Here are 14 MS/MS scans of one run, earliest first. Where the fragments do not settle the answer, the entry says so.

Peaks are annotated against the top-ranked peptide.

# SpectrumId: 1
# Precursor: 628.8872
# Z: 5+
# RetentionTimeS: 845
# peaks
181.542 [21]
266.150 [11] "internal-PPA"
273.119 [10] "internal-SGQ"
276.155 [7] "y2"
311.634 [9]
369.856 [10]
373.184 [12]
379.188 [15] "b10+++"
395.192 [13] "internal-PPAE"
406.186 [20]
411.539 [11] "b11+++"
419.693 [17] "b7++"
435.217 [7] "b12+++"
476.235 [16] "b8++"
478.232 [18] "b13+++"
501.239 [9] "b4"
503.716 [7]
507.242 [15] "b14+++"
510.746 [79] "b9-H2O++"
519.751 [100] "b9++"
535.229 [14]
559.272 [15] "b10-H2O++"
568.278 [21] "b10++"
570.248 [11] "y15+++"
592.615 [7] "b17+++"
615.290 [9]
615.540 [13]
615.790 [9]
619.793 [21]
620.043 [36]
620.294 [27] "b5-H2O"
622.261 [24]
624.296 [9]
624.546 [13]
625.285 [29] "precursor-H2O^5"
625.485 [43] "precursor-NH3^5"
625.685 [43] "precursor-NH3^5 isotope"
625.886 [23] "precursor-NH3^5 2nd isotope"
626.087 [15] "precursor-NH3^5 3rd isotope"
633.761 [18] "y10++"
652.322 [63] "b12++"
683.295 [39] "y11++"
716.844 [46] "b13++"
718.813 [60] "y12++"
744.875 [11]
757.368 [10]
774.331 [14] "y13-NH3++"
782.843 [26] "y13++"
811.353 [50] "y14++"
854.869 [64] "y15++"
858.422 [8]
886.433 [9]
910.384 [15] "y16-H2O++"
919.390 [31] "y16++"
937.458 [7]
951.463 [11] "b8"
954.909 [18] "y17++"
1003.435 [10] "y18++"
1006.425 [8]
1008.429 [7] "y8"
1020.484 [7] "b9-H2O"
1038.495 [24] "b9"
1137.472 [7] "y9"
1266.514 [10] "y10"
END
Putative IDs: {"REQSHAEISPPAESGQAVEEC(cam)KEEGEEK": "99%"}
Probable second peptide in the scan: ENSGAAEKPVTIHATPEGTSEAC(cam)R, 4+, precursor 628.80. Ions: y3 406.186, y4 535.229, y5 622.261, y9 1006.425

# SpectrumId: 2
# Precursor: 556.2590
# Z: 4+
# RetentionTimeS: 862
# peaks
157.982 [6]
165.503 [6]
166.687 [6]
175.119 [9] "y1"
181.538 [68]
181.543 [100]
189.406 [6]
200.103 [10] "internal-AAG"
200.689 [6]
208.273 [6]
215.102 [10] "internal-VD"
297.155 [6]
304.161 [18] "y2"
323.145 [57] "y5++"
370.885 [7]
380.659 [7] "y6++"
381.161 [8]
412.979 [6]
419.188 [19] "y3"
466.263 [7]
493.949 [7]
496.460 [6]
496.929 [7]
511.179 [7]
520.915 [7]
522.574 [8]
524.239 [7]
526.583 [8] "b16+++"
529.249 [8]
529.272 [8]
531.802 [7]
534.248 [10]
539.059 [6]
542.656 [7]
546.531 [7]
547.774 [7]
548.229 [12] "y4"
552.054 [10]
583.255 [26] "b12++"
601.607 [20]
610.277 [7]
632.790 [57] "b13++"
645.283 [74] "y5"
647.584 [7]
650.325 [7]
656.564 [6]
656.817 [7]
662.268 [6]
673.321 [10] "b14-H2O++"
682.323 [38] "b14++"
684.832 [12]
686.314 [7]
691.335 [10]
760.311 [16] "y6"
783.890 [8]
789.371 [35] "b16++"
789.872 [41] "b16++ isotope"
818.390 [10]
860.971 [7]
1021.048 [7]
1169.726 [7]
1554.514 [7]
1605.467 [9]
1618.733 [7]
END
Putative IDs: {"AATM(ox)TAAGHHAEVVVDPEDER": "90%"}

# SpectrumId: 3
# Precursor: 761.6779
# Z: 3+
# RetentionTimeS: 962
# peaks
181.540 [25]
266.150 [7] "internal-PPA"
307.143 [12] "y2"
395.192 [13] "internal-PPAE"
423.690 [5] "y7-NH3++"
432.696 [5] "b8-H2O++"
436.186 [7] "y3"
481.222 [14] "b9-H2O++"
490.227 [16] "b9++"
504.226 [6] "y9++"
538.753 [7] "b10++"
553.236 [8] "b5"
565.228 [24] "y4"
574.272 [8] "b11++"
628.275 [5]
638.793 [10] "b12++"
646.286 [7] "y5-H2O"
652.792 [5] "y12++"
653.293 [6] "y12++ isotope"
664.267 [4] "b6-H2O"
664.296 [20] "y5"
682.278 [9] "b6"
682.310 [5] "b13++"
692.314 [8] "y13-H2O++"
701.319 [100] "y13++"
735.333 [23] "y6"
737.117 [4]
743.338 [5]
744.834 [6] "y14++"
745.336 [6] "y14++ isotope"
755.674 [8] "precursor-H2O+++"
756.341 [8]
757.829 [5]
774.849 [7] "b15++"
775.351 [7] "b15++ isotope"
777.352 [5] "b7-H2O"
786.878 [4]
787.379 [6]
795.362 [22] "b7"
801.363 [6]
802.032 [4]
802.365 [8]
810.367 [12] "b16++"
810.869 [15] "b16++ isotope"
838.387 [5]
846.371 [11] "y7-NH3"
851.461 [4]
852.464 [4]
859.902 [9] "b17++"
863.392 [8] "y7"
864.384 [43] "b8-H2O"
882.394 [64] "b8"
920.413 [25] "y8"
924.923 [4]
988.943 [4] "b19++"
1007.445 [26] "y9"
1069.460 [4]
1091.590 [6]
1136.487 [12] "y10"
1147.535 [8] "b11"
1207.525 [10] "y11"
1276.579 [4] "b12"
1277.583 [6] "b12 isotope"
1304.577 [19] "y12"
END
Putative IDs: {"EQSHAEISPPAESGQAVEEC(cam)K": "99%"}

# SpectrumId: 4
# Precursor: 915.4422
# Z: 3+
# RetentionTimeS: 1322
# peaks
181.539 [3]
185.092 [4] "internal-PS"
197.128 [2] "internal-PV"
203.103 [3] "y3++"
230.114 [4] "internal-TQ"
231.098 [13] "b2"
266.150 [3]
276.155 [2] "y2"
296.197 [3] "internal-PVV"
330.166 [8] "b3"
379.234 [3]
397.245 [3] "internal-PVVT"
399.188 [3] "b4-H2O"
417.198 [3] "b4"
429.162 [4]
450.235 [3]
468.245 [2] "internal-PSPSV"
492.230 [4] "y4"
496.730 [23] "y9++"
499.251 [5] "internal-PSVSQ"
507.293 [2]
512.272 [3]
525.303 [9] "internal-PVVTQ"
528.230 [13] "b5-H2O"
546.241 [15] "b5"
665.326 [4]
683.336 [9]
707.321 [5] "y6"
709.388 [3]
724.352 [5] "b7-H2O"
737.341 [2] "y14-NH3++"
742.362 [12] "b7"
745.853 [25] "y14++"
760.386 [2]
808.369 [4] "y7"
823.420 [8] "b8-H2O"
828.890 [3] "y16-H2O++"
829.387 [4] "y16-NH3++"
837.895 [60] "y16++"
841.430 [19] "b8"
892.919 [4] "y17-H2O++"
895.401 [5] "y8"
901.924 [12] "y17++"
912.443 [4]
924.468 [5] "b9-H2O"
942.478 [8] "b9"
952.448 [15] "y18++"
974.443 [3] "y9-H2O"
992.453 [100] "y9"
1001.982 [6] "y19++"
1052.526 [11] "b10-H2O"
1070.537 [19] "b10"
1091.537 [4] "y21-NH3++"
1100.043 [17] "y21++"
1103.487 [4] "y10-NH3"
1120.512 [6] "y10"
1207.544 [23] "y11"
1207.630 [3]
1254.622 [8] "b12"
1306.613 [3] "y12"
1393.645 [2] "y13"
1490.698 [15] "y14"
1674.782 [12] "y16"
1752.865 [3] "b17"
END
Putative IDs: {"TEVSEPVVTQPSPSVSQPSTSQSEEK": "99%"}

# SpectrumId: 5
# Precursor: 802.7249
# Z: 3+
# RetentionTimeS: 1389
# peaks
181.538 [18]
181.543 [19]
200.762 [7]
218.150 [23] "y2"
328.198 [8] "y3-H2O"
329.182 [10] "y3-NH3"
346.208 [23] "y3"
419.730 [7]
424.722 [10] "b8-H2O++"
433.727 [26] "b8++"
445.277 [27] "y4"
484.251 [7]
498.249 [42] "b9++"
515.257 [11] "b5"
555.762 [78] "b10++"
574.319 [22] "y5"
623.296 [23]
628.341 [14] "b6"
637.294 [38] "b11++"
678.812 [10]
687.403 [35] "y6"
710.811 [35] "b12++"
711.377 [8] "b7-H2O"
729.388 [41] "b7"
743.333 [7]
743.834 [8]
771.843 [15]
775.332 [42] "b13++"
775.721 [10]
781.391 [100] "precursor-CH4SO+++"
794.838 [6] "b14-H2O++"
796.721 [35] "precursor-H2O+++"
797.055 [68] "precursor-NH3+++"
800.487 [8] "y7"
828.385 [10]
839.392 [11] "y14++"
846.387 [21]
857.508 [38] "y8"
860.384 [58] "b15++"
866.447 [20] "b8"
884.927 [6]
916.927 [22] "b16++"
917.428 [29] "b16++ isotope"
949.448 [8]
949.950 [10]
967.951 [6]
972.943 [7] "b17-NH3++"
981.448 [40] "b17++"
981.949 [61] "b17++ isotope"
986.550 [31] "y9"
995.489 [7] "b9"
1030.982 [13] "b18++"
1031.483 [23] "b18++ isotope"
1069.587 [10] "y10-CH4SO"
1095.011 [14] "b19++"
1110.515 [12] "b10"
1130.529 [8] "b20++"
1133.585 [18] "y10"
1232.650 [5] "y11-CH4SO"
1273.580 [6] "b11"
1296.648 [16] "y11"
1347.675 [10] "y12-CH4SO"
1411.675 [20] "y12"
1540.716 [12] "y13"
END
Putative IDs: {"RGATELTHEDYM(ox)EGILEVQAK": "99%"}

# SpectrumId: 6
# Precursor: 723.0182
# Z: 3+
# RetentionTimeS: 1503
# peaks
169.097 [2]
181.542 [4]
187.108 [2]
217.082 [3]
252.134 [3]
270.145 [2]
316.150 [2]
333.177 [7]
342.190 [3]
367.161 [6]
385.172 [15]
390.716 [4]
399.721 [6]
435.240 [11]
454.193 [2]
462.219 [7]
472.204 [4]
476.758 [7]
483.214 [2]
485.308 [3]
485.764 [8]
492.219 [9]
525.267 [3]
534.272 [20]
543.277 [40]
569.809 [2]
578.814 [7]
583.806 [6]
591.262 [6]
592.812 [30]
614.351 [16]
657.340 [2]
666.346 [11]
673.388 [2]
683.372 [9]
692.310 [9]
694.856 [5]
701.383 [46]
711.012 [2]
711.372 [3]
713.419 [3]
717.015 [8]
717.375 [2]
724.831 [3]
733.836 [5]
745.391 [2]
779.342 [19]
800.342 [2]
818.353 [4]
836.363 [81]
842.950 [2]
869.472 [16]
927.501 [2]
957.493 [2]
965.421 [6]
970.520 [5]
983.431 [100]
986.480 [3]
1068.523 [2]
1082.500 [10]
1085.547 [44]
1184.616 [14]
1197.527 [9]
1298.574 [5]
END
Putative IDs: no peptide assigned

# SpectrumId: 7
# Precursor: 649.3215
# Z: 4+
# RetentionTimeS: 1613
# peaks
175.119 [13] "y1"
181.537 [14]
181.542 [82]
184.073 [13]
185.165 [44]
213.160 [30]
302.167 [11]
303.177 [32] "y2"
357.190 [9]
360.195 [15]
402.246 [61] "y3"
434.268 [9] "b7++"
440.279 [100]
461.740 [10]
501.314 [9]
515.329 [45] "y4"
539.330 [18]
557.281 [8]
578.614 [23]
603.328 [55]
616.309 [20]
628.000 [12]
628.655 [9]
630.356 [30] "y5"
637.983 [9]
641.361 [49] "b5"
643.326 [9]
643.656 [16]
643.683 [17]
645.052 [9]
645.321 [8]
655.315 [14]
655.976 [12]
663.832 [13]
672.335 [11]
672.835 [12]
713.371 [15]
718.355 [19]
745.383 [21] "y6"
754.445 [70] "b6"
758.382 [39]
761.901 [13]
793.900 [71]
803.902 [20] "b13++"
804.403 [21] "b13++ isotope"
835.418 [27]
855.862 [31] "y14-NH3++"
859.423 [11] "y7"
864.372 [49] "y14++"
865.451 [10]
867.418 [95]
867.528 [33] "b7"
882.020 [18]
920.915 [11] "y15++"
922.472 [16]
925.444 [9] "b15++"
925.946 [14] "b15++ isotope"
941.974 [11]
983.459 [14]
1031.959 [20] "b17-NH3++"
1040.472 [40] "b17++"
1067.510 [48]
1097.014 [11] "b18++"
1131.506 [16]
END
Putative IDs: {"LREIELLC(cam)QEHGQENDDLVQR": "99%"}

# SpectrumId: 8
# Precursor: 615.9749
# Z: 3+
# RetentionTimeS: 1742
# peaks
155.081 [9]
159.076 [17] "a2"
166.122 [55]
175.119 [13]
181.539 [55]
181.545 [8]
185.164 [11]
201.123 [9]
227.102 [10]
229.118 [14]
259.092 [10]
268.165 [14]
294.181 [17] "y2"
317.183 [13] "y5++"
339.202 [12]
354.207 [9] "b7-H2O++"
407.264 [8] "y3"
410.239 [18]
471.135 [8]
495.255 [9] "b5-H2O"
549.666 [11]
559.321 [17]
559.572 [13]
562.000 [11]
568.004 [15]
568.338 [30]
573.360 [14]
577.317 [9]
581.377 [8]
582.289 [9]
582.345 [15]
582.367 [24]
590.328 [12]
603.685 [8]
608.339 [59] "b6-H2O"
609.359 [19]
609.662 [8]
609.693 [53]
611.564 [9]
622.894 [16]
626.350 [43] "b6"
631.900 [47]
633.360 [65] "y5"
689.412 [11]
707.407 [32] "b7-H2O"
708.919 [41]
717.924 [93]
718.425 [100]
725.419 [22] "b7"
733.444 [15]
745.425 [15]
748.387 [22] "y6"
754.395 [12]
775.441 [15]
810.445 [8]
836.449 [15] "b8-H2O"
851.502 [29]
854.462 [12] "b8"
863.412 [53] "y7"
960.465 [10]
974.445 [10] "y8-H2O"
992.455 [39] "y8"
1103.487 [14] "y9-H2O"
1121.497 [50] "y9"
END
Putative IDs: {"EGKPTIVEEDDPELFK": "99%"}

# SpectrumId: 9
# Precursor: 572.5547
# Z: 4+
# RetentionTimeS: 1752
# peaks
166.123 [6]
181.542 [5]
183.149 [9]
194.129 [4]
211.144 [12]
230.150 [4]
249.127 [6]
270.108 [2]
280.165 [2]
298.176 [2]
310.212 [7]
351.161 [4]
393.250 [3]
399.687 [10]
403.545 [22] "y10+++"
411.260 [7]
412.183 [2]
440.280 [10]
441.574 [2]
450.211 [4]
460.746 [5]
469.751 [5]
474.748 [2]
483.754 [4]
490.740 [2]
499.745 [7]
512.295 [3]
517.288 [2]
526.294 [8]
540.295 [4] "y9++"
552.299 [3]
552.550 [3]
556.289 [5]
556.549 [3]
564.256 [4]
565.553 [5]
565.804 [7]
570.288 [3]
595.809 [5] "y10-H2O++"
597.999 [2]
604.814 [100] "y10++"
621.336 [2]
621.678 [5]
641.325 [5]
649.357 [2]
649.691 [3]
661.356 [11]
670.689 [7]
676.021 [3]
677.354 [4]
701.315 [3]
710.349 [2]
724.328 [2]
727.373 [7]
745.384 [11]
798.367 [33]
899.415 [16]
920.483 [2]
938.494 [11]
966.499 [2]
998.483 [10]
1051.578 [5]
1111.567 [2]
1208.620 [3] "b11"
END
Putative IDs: {"DLLAVVFYGTEKDKNSVNFK": "45%"}

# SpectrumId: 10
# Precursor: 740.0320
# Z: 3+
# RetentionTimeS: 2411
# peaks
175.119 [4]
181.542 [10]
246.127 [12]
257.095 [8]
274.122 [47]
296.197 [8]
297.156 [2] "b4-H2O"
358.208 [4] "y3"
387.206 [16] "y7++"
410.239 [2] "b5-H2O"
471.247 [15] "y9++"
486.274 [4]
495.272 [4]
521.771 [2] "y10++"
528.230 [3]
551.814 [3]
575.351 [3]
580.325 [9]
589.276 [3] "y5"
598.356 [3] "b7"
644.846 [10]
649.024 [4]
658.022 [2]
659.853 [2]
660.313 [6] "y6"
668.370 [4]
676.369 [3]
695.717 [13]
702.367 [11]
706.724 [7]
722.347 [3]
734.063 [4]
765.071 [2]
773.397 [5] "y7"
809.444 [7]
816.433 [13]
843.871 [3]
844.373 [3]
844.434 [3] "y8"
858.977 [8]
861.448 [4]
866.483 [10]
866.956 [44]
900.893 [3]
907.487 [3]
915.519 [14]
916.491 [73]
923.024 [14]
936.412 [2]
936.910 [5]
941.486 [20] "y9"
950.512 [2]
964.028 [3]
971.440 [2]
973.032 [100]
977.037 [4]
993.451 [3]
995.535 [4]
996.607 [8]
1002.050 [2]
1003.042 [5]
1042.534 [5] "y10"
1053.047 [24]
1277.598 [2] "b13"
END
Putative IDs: {"GASVLAVDENGYTPALAC(cam)APNK": "90%"}

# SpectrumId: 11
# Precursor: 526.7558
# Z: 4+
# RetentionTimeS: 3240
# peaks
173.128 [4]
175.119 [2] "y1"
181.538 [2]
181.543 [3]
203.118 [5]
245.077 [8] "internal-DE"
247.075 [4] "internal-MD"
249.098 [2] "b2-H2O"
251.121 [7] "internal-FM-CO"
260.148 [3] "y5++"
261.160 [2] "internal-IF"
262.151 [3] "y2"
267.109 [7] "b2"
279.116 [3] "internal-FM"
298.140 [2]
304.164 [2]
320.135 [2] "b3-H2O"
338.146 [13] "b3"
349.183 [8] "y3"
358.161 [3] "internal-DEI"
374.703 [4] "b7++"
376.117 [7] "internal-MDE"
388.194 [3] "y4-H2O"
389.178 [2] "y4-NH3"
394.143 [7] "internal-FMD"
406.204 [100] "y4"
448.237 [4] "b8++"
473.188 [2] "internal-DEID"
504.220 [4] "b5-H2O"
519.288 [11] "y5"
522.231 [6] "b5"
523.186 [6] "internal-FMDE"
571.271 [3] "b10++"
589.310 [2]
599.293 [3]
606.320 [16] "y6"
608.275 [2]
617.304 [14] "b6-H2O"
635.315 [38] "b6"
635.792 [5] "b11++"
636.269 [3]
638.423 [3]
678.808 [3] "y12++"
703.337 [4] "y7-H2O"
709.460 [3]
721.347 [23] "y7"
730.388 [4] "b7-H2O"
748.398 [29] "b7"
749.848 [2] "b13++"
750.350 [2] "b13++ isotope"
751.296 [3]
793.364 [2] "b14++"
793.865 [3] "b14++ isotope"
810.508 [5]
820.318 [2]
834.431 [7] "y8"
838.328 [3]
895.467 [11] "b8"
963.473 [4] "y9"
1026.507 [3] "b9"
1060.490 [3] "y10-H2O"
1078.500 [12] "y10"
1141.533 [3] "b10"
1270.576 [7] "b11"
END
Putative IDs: {"EHAPSIIFMDEIDSIGSSR": "98%"}

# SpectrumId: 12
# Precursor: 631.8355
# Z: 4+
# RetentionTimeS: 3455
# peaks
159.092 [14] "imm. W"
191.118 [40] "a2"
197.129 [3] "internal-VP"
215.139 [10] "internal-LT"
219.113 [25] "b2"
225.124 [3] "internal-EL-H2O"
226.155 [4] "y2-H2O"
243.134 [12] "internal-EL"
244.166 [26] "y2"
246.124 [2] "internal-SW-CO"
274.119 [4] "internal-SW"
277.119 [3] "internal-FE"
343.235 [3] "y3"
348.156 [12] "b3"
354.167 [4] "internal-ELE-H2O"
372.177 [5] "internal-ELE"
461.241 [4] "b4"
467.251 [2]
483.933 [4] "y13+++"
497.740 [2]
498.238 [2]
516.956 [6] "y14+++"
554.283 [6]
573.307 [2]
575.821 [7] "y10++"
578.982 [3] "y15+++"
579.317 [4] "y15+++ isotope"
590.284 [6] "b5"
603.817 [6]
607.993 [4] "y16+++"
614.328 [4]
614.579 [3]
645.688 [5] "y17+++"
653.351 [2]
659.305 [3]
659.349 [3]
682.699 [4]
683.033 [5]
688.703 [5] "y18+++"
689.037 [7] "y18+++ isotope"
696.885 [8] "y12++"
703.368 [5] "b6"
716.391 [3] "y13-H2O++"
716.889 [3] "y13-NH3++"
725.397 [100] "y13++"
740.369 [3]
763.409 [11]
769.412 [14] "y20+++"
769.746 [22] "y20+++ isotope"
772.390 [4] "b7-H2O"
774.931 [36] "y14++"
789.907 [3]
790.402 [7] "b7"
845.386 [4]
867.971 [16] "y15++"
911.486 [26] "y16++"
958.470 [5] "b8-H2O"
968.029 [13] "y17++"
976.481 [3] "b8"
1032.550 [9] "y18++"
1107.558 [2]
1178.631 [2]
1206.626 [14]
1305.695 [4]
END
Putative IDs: {"AFELELSWVGELTNGRHEIVPK": "99%"}

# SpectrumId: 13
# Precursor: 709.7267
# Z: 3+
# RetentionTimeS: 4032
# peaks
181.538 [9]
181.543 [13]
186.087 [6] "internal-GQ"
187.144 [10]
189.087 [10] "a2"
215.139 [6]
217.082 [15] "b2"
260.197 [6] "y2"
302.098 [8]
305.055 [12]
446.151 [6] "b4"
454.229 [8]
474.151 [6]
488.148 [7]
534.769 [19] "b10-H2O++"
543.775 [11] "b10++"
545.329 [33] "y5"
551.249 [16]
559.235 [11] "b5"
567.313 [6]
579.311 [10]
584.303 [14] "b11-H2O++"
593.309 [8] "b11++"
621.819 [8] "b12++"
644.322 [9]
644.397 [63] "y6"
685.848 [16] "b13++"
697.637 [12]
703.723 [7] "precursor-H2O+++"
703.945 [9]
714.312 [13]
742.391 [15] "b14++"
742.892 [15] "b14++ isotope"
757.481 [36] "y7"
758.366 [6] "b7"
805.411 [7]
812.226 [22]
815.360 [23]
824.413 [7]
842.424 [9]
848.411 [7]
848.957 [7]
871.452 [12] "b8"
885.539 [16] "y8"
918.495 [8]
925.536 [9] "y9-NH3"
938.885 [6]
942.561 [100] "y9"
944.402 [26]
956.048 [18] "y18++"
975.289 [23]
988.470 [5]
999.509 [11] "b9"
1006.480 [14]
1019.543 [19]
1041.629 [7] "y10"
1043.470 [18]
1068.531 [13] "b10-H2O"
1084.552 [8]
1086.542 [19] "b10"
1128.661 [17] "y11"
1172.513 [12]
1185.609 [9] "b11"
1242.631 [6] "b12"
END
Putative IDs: {"SENDLKALQSVGQIVGEVLK": "99%"}

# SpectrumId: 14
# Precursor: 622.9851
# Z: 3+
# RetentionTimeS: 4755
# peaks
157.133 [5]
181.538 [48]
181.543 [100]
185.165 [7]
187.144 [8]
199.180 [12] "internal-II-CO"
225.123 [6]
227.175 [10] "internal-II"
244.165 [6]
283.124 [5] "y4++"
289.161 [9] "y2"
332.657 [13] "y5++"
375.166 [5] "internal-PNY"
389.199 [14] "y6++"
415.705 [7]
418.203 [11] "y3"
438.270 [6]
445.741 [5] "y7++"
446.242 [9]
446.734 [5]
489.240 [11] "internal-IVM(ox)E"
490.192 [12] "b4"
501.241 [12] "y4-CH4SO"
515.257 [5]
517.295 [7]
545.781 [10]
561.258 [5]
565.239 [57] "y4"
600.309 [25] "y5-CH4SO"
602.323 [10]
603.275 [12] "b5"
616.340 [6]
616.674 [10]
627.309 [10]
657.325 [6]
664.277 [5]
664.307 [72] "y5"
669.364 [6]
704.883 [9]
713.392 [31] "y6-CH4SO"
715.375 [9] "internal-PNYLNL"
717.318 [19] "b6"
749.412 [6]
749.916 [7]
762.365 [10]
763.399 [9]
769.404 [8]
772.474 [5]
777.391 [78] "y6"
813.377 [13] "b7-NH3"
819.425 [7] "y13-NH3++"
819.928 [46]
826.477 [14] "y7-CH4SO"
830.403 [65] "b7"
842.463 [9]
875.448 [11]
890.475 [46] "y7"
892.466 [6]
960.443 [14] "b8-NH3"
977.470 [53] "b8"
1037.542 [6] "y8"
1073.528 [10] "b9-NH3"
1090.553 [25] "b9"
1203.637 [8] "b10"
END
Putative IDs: {"DPNYLNLFIIVM(ox)ENR": "98%"}

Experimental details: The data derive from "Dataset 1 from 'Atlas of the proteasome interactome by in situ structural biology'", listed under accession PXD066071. Species sampled: Homo sapiens. The sample: treatment: in situ SDA crosslinking with UV; fraction: SEC fraction 7. The peptides come from proteins digested with trypsin. Instrument = Orbitrap Eclipse.